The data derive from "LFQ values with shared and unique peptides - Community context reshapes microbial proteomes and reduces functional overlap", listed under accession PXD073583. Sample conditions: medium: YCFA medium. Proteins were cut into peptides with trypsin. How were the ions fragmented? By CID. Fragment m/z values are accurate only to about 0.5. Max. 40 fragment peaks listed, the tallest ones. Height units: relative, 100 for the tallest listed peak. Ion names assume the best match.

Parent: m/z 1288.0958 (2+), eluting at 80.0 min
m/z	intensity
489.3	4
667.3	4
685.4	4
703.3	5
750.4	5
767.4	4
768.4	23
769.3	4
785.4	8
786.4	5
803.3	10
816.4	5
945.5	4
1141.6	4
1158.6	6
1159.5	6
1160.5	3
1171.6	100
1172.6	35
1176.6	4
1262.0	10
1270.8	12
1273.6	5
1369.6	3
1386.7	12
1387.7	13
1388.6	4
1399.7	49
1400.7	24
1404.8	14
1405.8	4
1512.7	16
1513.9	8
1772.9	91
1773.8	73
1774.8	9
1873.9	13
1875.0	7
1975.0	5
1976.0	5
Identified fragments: y(5) = 703.3; y(6) +I = 816.4; y(7) +E = 945.5; y(9) +PE = 1171.6; y(11) +DI = 1399.7; y(12) +I = 1512.7; y(14) +PY = 1772.9; y(15) +T = 1873.9; y(16) +T = 1975.0; b(7) = 803.3; b(10) +PYI = 1176.6; b(12) +DI = 1404.8; b(7)-H2O = 785.4; b(10)-H2O = 1158.6; b(11)-H2O = 1273.6; b(12)-H2O = 1386.7; b(12)-NH3 = 1387.7; y(9) isotope = 1172.6; b(12)-NH3 isotope = 1388.6; y(11) isotope = 1400.7; b(12) isotope = 1405.8; y(12) isotope = 1513.9; y(14) isotope = 1773.8; y(15) isotope = 1875.0
ID: QELDDTTPYIDIPEEIMDFYK [99%]
Modified residues: none
Calculated mass: 2574.1724 Da
Bonds covered: 9 of 20
Protein: Tryptophan synthase beta chain (trpB, A0A1M5W8N4)
Position in protein: 61-81
Precursor neutral mass: 2574.177 Da
Order not fixed by the main ion series: Q1-D5, P8-Y9, D11-I12, P13-E14, M17-K21